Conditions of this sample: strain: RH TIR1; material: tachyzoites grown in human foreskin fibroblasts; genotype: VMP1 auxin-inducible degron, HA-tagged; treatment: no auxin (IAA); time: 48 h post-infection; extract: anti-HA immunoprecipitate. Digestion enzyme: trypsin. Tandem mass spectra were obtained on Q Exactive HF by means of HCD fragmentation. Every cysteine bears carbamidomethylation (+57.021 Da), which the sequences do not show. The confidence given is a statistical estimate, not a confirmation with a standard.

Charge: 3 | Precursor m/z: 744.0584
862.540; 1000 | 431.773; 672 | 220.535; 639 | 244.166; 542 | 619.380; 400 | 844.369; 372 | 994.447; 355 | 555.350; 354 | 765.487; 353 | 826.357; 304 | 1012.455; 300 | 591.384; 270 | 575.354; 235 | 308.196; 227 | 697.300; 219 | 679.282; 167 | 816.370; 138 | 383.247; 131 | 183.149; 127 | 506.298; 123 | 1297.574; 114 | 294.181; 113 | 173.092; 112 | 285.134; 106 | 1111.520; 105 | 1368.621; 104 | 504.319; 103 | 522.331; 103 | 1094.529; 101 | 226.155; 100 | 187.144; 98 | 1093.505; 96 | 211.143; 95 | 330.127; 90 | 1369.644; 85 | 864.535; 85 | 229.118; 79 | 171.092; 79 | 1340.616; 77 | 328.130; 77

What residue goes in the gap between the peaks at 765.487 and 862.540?
The gap comes to 97.053. The residue that fits is proline (P), residue mass 97.053.

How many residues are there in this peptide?
21 amino acid residues.

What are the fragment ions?
244.17 y2+ | 555.35 y5+ | 765.49 y7+ | 383.25 y7++ | 862.54 y8+ | 431.77 y8++ | 330.13 b3+ | 697.30 b6+ | 844.37 b7+ | 1012.46 b9+ | 1111.52 b10+ | 1368.62 b13+ | 226.16 y2-H2O+ | 679.28 b6-H2O+ | 826.36 b7-H2O+ | 994.45 b9-H2O+ | 1093.51 b10-H2O+ | 173.09 a2+ | 816.37 a7+ | 183.15 PL-CO internal | 211.14 PL internal | 229.12 VE internal | 285.13 HF internal | 308.20 PPL internal | 506.30 PPLPT internal | 522.33 PLPTI internal | 619.38 PPLPTI internal

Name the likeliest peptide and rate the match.
1. EAEMVHFPAVEGAPPLPTIPK (confidence 99%)

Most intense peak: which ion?
For m/z 862.540, the assignment is y8+: the last 8 residues (PPLPTIPK), charge 1+.

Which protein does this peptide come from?
Alveolin domain containing intermediate filament IMC1 (BN1205_024030, A0A0F7V263), residues 295 to 315.

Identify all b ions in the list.
b3, b6, b7, b9, b10 and b13.

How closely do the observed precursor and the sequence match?
That is an error of +1.3 ppm, since the calculated m/z is 744.0574.